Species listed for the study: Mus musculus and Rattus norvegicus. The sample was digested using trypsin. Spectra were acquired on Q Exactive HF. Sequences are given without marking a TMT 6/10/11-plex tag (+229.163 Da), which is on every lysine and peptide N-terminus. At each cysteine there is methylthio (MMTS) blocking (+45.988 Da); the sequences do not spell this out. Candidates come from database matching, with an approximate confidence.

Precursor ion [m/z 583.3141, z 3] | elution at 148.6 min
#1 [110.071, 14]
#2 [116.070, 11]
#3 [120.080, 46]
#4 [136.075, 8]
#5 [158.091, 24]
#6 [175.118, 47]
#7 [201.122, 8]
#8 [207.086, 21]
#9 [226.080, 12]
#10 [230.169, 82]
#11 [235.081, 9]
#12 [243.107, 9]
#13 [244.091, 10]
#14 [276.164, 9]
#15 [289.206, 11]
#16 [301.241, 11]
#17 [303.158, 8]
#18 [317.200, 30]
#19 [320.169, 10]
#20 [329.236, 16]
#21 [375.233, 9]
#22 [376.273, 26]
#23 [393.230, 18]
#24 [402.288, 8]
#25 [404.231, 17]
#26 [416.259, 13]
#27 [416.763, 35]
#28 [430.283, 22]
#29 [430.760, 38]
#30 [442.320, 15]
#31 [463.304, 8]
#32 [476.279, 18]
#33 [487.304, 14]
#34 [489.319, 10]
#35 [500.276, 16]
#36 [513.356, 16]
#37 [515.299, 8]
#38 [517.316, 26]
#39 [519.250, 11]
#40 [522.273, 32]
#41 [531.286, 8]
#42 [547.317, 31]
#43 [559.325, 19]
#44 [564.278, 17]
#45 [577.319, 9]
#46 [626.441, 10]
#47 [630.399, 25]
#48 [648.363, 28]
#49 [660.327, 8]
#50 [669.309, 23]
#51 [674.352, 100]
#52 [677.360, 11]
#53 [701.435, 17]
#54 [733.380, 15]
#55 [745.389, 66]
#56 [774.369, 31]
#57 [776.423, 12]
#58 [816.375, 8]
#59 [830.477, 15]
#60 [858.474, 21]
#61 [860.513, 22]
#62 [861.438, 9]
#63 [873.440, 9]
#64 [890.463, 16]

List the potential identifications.
SLEDALNQTATVTR
P(correct): 99%

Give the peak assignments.
175.118 -> y1 +R; 276.164 -> y2 +T; 375.233 -> y3 +V; 476.279 -> y4 +T; 547.317 -> y5 +A; 648.363 -> y6 +T; 776.423 -> y7 +Q; 890.463 -> y8 +N; 317.200 -> b1 +S; 430.283 -> b2 +L; 559.325 -> b3 +E; 674.352 -> b4 +D; 745.389 -> b5 +A; 858.474 -> b6 +L; 158.091 -> y1-NH3; 873.440 -> y8-NH3; 289.206 -> a1; 402.288 -> a2; 830.477 -> a6; 230.169 -> cleaved tag